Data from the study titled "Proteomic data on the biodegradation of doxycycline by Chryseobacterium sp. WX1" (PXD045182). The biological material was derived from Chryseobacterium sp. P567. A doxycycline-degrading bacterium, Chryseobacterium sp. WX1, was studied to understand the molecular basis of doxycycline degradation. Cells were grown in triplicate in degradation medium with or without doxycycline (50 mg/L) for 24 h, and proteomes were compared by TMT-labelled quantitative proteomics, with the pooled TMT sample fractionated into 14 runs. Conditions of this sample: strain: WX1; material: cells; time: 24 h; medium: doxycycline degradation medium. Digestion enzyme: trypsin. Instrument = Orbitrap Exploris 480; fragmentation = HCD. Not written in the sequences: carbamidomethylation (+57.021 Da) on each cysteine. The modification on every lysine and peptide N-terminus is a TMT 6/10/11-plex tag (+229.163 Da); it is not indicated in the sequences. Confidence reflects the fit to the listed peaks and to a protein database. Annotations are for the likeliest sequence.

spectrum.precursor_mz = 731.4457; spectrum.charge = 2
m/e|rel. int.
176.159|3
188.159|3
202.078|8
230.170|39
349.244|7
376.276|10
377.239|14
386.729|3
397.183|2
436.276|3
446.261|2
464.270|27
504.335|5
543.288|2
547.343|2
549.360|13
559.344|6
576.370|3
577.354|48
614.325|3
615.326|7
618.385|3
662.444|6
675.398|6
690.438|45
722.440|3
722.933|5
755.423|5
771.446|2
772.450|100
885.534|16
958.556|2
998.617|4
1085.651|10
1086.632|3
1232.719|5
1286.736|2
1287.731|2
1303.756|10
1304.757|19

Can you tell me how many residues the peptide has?
9 residues.

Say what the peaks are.
cleaved tag at 230.170, a1 at 349.244, y1 at 376.276, b1 at 377.239, y5(2+) at 386.729, int. PGNQ at 397.183, a2 at 436.276, b2-18 at 446.261, b2 at 464.270, y2 at 504.335, a3 at 549.360, b3-18 at 559.344, b3 at 577.354, a4 at 662.444, y4 at 675.398, b4 at 690.438, parent-18(2+) at 722.440, parent-17(2+) at 722.933, y5-17 at 755.423, y5 at 772.450, y6 at 885.534, b7 at 958.556, y7 at 998.617, y8 at 1085.651

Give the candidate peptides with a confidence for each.
* FSIIPGNQK (0.99)

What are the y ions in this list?
y1, y2, y4, y5, y6, y7 and y8.

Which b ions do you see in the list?
b1, b2, b3, b4 and b7.

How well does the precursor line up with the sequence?
Computed m/z 731.4451, giving +0.8 ppm error.

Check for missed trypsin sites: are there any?
The peptide contains none.